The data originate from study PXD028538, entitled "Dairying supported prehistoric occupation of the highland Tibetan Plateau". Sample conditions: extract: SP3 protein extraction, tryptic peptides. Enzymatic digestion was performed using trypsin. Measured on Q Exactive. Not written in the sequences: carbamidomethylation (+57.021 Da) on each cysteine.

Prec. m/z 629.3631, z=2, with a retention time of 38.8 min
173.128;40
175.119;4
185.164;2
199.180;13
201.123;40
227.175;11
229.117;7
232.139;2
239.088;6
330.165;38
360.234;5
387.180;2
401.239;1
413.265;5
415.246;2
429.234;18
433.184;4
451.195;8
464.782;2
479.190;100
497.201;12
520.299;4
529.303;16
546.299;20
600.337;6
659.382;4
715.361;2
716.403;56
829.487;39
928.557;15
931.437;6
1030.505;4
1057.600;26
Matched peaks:
173.128 → a2
175.119 → y1
201.123 → b2
229.117 → internal VE
232.139 → y2
330.165 → b3
360.234 → y3
401.239 → a4
415.246 → y8++
429.234 → b4
464.782 → y9++
520.299 → y10-H2O++
529.303 → y10++
546.299 → y5
659.382 → y6
716.403 → y7
829.487 → y8
928.557 → y9
1057.600 → y10
First choice: TVEVLGLGEKGR (confident, 99%)
Chemical formula: C54H96N16O18
Calculated monoisotopic mass: 1256.7089 Da
Mass error: +2.2 ppm
Cleavages seen: 9 of 11
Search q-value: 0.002
Measured neutral mass: 1256.712 Da